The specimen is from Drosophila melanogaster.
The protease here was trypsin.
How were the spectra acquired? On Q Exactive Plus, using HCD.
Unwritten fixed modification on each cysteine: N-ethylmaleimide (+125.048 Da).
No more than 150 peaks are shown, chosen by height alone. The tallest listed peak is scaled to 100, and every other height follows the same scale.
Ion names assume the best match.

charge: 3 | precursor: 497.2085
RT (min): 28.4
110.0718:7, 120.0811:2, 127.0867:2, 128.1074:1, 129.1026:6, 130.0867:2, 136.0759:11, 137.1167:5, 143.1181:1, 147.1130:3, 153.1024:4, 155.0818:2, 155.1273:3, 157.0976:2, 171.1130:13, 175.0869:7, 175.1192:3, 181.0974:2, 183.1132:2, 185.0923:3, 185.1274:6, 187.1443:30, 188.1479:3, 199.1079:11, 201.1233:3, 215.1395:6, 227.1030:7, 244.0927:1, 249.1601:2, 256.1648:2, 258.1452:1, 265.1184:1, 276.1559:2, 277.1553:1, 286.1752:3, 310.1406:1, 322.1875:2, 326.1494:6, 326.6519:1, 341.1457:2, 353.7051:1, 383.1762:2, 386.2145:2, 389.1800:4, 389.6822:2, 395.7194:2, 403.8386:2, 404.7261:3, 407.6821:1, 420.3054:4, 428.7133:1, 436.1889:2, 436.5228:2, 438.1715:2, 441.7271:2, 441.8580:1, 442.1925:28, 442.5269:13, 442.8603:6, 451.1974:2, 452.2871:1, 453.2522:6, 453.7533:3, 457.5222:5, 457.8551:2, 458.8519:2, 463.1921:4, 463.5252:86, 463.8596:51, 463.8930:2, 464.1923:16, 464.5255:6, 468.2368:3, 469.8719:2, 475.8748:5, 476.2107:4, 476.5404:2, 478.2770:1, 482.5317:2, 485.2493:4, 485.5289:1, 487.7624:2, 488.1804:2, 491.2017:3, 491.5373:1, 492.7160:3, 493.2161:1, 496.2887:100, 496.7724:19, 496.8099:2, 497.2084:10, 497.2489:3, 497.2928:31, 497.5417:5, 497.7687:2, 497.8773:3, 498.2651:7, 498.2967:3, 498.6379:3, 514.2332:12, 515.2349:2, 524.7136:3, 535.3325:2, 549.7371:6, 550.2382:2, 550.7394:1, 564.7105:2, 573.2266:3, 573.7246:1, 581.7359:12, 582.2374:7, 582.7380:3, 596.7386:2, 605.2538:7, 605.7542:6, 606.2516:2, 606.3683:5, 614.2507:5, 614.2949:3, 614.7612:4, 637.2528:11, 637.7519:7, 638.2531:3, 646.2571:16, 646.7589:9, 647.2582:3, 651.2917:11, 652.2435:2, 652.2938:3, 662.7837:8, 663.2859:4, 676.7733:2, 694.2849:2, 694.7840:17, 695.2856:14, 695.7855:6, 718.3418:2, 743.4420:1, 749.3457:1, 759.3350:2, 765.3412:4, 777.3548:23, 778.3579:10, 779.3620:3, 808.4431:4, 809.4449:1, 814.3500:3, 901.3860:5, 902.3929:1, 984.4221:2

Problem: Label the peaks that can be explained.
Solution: 110.0718 -> imm(H) | 136.0759 -> imm(Y) | 171.1130 -> a2 | 181.0974 -> b2-H2O | 185.1274 -> y1 | 199.1079 -> b2 | 286.1752 -> y2 | 310.1406 -> b3-H2O | 326.1494 -> y4++ | 326.6519 -> y4++ isotope | 341.1457 -> internal PEN | 407.6821 -> y5++ | 442.1925 -> b4 | 451.1974 -> y6++ | 463.5252 -> y10+++ | 463.8596 -> y10+++ isotope | 464.1923 -> y10+++ 2nd isotope | 464.5255 -> y10+++ 3rd isotope | 475.8748 -> prec-CH4SO+++ | 476.2107 -> prec-CH4SO+++ isotope | 476.5404 -> prec-CH4SO+++ 2nd isotope | 488.1804 -> internal PENM[+15.9949] | 491.2017 -> prec-H2O+++ | 491.5373 -> prec-H2O+++ isotope | 492.7160 -> y7-CH4SO++ | 493.2161 -> y7-CH4SO++ isotope | 497.2084 -> prec+++ | 497.5417 -> prec+++ isotope | 497.8773 -> prec+++ 2nd isotope | 514.2332 -> y3 | 515.2349 -> y3 isotope | 524.7136 -> y7++ | 549.7371 -> y8-CH4SO++ | 550.2382 -> y8-CH4SO++ isotope | 550.7394 -> y8-CH4SO++ 2nd isotope | 573.2266 -> y8-NH3++ | 573.7246 -> y8-NH3++ isotope | 581.7359 -> y8++ | 582.2374 -> y8++ isotope | 582.7380 -> y8++ 2nd isotope | 637.2528 -> y9-H2O++ | 637.7519 -> y9-H2O++ isotope | 638.2531 -> y9-H2O++ 2nd isotope | 646.2571 -> y9++ | 646.7589 -> y9++ isotope | 647.2582 -> y9++ 2nd isotope | 651.2917 -> y4 | 652.2938 -> y4 isotope | 662.7837 -> y10-CH4SO++ | 663.2859 -> y10-CH4SO++ isotope | 694.7840 -> y10++ | 695.2856 -> y10++ isotope | 695.7855 -> y10++ 2nd isotope | 814.3500 -> y5 | 901.3860 -> y6 | 902.3929 -> y6 isotope | 984.4221 -> y7-CH4SO

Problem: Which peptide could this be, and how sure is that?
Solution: TPENM[+15.9949]SYHCTR[+10.0083] - 0.99